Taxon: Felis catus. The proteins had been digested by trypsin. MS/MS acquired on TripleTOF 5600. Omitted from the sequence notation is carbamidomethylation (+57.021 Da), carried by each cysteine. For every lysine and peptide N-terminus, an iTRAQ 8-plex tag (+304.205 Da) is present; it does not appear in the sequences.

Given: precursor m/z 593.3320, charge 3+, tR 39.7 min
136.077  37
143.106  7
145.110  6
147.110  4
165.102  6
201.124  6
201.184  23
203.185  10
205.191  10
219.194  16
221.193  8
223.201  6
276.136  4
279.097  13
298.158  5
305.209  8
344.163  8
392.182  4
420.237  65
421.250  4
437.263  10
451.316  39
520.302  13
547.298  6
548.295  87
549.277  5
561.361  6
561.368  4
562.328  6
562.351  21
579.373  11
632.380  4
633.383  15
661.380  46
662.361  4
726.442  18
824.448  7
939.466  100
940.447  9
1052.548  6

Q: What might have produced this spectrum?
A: DQIYDIFQK, high

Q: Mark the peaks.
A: 136.077 = immonium Y, 279.097 = internal YD, 305.209 = tag ion, 392.182 = internal IYD, 420.237 = b1, 451.316 = y1, 520.302 = a2, 548.295 = b2, 561.361 = y2-H2O, 562.351 = y2-NH3, 579.373 = y2, 633.383 = a3, 661.380 = b3, 726.442 = y3, 824.448 = b4, 939.466 = b5, 1052.548 = b6

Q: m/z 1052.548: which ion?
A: The annotation at m/z 1052.548 is b6, which stands for the first 6 residues (DQIYDI), charge 1+.

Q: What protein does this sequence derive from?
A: RNA helicase (EIF4A1, A0ABI7YAL9), residues 195 to 203.

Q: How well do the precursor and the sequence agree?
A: m/z calculated: 593.3363. Resulting error: -7.3 ppm.